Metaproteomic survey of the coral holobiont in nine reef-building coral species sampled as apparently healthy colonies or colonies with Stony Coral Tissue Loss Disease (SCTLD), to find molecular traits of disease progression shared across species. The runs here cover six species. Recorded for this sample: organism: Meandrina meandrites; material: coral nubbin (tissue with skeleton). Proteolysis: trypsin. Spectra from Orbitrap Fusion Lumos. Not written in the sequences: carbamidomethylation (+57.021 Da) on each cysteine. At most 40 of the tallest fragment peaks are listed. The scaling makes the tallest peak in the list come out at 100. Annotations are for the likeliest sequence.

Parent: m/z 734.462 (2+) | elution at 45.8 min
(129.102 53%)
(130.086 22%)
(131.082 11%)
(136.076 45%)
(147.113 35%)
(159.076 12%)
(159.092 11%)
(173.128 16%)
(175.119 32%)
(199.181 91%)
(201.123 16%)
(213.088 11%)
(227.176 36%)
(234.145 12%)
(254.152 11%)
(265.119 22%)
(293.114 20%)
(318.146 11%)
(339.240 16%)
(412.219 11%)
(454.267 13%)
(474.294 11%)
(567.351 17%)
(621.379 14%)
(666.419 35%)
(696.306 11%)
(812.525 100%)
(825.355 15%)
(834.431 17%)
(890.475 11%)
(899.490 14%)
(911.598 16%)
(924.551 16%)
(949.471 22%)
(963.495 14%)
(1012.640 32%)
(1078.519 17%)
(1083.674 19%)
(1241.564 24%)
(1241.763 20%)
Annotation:
- y1 +K, 147.113
- y4 +DLV, 474.294
- y7 +PLK, 812.525
- y8 +V, 911.598
- y9 +T, 1012.640
- y10 +A, 1083.674
- y12 +GT, 1241.763
- y12++, 621.379
- b2 +LL, 227.176
- y1-H2O, 129.102
- y1-NH3, 130.086
- a2, 199.181
- int GT-CO, 131.082
- int GT, 159.076
- int TV-CO, 173.128
- int TV, 201.123
- int PLK, 339.240
- int PLKD, 454.267
- int PLKDL, 567.351
- int PLKDLV, 666.419
Assignment: LLGTATVPLKDLVK, high
PTMs: none
Formula: C68H122N16O19
Monoisotopic mass: 1466.9072 Da
Cleavages seen: 7 of 13
Precursor neutral mass: 1466.909 Da